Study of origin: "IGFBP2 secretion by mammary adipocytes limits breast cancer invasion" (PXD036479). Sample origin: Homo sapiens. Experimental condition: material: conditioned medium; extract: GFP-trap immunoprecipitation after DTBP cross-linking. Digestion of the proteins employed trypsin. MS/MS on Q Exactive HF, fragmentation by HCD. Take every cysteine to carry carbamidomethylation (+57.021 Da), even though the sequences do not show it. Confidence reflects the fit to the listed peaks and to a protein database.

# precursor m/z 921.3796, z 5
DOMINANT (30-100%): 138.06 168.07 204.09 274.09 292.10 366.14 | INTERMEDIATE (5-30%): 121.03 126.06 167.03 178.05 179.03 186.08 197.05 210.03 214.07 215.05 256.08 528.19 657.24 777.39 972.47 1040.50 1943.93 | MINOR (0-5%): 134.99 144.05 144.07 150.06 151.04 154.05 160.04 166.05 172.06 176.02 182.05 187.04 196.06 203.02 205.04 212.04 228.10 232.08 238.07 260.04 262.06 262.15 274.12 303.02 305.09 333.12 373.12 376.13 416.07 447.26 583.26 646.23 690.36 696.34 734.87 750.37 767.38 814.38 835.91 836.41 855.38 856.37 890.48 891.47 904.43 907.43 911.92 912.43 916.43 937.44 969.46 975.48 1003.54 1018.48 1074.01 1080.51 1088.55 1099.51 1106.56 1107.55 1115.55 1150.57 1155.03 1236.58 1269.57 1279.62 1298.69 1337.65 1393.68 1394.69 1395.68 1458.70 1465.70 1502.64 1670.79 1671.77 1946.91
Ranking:
#1 LCPDCPLLAPLN(+2861.00)DSR selected as M+1, 0.90
Modified residues: an N-glycan of composition HexNAc5Hex6NeuAc3 on N12
Chemical formula: C182H297N29O103S2
Theoretical neutral mass: 4600.8335 Da
Bonds covered: 7 of 14
Protein match: Alpha-2-HS-glycoprotein (AHSG, P12763)
Residues: 145-159
Measured neutral mass: 4601.862 Da (M+1 peak)
Stretches of unproven order: P3-C5, P6-L7, P10-D13, S14-R15
Assigned peaks:
274.09 → ox NeuAc-H2O
204.09 → ox HexNAc
366.14 → ox HexHexNAc
138.06 → ox HexNAc fragment
168.07 → ox HexNAc-2H2O
292.10 → ox NeuAc
186.08 → ox HexNAc-H2O
1943.93 → Y1
657.24 → ox HexHexNAcNeuAc
972.47 → Y1++
1040.50 → b9
528.19 → ox Hex2HexNAc
144.07 → ox HexNAc fragment
969.46 → b8
274.12 → b2
1074.01 → Y2++
1155.03 → Y3++
646.23 → b5
856.37 → b7
262.15 → y2
814.38 → y14++
373.12 → internal-CPD
583.26 → internal-PDCPL
696.34 → internal-PDCPLL